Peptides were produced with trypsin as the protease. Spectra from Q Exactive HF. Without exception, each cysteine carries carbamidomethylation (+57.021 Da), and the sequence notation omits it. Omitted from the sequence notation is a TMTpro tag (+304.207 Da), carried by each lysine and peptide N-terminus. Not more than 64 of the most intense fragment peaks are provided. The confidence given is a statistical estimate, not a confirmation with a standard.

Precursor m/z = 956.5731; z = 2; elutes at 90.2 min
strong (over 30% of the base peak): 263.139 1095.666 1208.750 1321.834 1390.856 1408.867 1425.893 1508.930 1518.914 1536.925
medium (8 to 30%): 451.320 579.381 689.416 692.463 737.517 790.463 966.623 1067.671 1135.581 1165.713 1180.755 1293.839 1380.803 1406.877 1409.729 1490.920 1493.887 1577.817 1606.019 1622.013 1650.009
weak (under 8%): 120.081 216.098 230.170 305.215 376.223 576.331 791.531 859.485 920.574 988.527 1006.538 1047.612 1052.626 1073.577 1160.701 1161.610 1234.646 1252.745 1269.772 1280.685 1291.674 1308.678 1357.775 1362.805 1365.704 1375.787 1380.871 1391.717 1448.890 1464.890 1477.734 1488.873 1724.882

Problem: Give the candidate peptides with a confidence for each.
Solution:
- KTQEILSQLPF | 99%

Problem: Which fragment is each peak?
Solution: y2 263.139, y3 376.223, b1 737.517, b3 966.623, b4 1095.666, b5 1208.750, b6 1321.834, b7 1408.867, b8 1536.925, b9 1650.009, b7-H2O 1390.856, b8-H2O 1518.914, a4 1067.671, a5 1180.755, a6 1293.839, a7 1380.871, a8 1508.930, a9 1622.013, internal-SQ 216.098, imm. F 120.081, tag ion 305.215